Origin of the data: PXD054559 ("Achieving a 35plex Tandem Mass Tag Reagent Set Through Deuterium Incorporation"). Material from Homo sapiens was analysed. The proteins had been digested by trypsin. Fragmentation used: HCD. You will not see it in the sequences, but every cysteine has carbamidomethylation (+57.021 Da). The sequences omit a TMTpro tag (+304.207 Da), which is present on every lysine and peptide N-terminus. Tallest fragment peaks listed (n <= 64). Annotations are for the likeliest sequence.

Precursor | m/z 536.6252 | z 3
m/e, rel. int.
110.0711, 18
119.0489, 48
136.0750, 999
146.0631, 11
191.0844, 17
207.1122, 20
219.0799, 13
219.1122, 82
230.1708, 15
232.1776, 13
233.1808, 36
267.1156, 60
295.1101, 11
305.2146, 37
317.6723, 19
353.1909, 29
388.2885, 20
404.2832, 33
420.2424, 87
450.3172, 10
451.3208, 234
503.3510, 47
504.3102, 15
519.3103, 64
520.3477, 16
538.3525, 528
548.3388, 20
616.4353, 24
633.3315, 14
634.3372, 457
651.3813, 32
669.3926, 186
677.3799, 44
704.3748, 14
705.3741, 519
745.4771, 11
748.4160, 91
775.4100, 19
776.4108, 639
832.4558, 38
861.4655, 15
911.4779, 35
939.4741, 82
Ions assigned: 136.0750 is imm Y, 191.0844 is internal MS-CO, 219.0799 is internal MS, 267.1156 is internal YM-CO, 295.1101 is internal YM, 305.2146 is whole tag, 420.2424 is b1, 451.3208 is y1, 519.3103 is b2, 538.3525 is y2, 634.3372 is b3, 651.3813 is y3-H2O, 669.3926 is y3, 677.3799 is a4, 705.3741 is b4, 748.4160 is a5, 776.4108 is b5, 832.4558 is y4, 911.4779 is a6, 939.4741 is b6
ID: DVDAAYMSK, probability 0.99
Modified residues: only the fixed ones
Monoisotopic mass: 1606.8522 Da
Bond coverage: 8 of 8
Protein: Keratin, type II cytoskeletal 7 (KRT7, P08729)
Protein's organism: Homo sapiens
Precursor neutral mass: 1606.854 Da